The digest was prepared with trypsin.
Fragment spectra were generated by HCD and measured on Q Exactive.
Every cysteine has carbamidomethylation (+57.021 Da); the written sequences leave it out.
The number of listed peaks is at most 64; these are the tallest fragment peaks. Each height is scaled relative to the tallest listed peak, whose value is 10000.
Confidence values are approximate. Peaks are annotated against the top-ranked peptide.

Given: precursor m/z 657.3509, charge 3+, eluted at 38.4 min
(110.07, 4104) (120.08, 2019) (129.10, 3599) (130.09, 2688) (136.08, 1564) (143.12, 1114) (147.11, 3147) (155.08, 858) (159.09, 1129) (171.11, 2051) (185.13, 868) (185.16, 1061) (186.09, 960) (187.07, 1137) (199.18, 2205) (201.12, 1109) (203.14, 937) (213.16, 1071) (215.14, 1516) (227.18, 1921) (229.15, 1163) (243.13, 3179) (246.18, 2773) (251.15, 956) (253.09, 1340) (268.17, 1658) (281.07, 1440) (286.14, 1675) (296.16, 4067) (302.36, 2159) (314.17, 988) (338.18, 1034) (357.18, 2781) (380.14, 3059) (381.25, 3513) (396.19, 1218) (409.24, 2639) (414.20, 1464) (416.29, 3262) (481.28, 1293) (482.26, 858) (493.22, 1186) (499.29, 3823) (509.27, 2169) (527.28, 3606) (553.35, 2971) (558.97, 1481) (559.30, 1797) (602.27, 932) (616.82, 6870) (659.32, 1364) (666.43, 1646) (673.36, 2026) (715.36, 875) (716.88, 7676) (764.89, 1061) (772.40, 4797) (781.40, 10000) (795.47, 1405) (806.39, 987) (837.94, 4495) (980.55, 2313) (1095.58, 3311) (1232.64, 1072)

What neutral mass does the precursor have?
Result 1969.031 Da; calc: (m/z − 1.00728) × 3.

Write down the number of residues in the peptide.
The peptide is 18 residues long.

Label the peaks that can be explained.
147.11 is y1 +K, 246.18 is y2 +V, 416.29 is y4 +GI, 553.35 is y5 +H, 666.43 is y6 +L, 795.47 is y7 +E, 980.55 is y9 +GQ, 1095.58 is y10 +D, 1232.64 is y11 +H, 616.82 is y11^2, 673.36 is y12^2 +L, 716.88 is y13^2 +S, 781.40 is y14^2 +E, 837.94 is y15^2 +L, 558.97 is y15^3, 296.16 is b3 +(pyro)-QAL, 409.24 is b4 +L, 806.39 is b15^2, 129.10 is y1-H2O, 130.09 is y1-NH3, 229.15 is y2-NH3, 482.26 is y9-NH3^2, 772.40 is y14-H2O^2, 155.08 is a2, 268.17 is a3, 381.25 is a4, 143.12 is internal-GI-CO, 171.11 is internal-GI, 185.13 is internal-AL, 185.16 is internal-IV-CO, 186.09 is internal-GQ, 199.18 is internal-LL-CO, 201.12 is internal-SL, 213.16 is internal-IV, 215.14 is internal-LE-CO, 227.18 is internal-LL, 243.13 is internal-LE, 251.15 is internal-LH, 253.09 is internal-HD, 338.18 is internal-SLH, 110.07 is Imm-H, 559.30 is y15^3 13C

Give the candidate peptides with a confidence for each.
(pyro)-QALLESLHDGQELHGIVK (near certain)